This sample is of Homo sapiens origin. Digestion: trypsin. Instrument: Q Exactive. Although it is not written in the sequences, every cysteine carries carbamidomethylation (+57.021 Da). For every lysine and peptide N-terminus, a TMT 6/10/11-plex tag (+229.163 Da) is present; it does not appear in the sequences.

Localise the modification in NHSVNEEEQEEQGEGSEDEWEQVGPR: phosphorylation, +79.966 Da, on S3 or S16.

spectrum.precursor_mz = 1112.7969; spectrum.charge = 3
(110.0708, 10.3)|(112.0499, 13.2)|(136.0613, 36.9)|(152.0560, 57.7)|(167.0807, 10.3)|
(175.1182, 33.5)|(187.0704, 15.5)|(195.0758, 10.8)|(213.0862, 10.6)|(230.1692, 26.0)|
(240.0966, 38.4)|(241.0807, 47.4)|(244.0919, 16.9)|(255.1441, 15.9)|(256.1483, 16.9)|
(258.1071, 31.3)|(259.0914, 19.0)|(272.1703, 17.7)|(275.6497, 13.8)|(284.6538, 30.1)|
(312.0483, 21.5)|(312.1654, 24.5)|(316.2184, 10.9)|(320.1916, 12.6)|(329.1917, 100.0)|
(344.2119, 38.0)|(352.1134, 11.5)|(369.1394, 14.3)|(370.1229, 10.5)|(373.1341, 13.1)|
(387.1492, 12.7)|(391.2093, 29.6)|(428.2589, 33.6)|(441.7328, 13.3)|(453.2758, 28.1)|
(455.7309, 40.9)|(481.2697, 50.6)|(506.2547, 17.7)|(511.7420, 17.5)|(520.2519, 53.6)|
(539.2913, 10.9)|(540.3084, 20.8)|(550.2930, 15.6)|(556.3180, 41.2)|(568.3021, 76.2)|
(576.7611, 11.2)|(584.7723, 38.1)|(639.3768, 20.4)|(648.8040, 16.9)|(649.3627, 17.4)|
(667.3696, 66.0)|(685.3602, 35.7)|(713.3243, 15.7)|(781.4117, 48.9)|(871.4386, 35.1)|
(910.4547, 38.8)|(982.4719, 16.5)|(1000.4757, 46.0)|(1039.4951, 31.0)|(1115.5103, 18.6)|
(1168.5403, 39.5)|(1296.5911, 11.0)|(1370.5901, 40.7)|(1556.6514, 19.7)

Placement on S16 fits b7 2+ at 520.2519, b3 at 568.3021 and b4 at 667.3696; placement on S3 does not. Modified at S16: NHSVNEEEQEEQGEGS(+79.97)EDEWEQVGPR.

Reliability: 0.99
Labelled peaks:
110.0708 → imm H
175.1182 → y1
187.0704 → internal GE
230.1692 → intact tag
240.0966 → internal EQ-H2O
241.0807 → internal EE-H2O
244.0919 → internal NE
255.1441 → y2-NH3
258.1071 → internal EQ
259.0914 → internal EE
272.1703 → y2
275.6497 → b3-H2O 2+
284.6538 → b3 2+
312.1654 → y3-NH3
316.2184 → a1
329.1917 → y3
344.2119 → b1
369.1394 → internal EEQ-H2O
373.1341 → internal NEE
387.1492 → internal EEQ
391.2093 → b5 2+
428.2589 → y4
453.2758 → a2
455.7309 → b6 2+
481.2697 → b2
511.7420 → b7-NH3 2+
520.2519 → b7 2+
539.2913 → y5-NH3
540.3084 → a3
550.2930 → b3-H2O
556.3180 → y5
568.3021 → b3
584.7723 → b8 2+
639.3768 → a4
648.8040 → b9 2+
649.3627 → b4-H2O
667.3696 → b4
685.3602 → y6
713.3243 → b10 2+
781.4117 → b5
871.4386 → y7
910.4547 → b6
982.4719 → y8-H2O
1000.4757 → y8
1039.4951 → b7
1115.5103 → y9
1168.5403 → b8
1296.5911 → b9
1370.5901 → y12-H3PO4
1556.6514 → y14-H3PO4